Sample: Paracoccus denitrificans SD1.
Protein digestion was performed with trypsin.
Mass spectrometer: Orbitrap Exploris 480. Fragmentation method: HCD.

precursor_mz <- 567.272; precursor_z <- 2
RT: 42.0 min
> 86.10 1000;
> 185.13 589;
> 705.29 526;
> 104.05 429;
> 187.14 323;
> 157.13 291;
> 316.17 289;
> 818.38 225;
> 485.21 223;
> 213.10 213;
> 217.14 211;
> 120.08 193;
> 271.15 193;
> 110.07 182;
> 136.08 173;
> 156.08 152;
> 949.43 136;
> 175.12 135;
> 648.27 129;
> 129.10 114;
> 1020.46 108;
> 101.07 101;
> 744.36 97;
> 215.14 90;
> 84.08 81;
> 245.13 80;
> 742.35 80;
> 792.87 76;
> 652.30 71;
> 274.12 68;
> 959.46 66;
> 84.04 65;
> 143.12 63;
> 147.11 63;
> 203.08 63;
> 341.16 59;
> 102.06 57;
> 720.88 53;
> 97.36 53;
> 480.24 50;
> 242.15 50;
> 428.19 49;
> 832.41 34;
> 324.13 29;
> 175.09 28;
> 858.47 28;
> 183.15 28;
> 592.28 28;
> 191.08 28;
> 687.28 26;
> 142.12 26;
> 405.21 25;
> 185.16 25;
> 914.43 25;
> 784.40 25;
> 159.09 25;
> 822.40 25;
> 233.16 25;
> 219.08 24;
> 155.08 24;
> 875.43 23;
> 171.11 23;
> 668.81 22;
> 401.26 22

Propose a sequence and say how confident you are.
- IAMLGYGSQGH (confident, 99%)

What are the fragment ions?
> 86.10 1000 Imm-L/I;
> 185.13 589 b2;
> 705.29 526 y7;
> 104.05 429 Imm-M;
> 187.14 323 ?;
> 157.13 291 a2;
> 316.17 289 b3;
> 818.38 225 y8;
> 485.21 223 y5;
> 213.10 213 y2;
> 217.14 211 internal ML-CO;
> 120.08 193 ?;
> 271.15 193 ?;
> 110.07 182 Imm-H;
> 136.08 173 Imm-Y;
> 156.08 152 y1;
> 949.43 136 y9;
> 175.12 135 ?;
> 648.27 129 y6;
> 129.10 114 ?;
> 1020.46 108 y10;
> 101.07 101 Imm-Q;
> 744.36 97 ?;
> 215.14 90 ?;
> 84.08 81 ?;
> 245.13 80 internal ML;
> 742.35 80 ?;
> 792.87 76 ?;
> 652.30 71 ?;
> 274.12 68 ?;
> 959.46 66 ?;
> 84.04 65 Imm-Q-NH3;
> 143.12 63 internal LG-CO;
> 147.11 63 ?;
> 203.08 63 internal AM;
> 341.16 59 y3;
> 102.06 57 ?;
> 720.88 53 ?;
> 97.36 53 ?;
> 480.24 50 ?;
> 242.15 50 ?;
> 428.19 49 y4;
> 832.41 34 ?;
> 324.13 29 y3-NH3;
> 175.09 28 internal AM-CO;
> 858.47 28 ?;
> 183.15 28 ?;
> 592.28 28 ?;
> 191.08 28 ?;
> 687.28 26 y7-H2O;
> 142.12 26 ?;
> 405.21 25 ?;
> 185.16 25 ?;
> 914.43 25 ?;
> 784.40 25 ?;
> 159.09 25 ?;
> 822.40 25 ?;
> 233.16 25 ?;
> 219.08 24 ?;
> 155.08 24 ?;
> 875.43 23 ?;
> 171.11 23 internal LG;
> 668.81 22 ?;
> 401.26 22 ?

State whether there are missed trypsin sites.
No site was missed.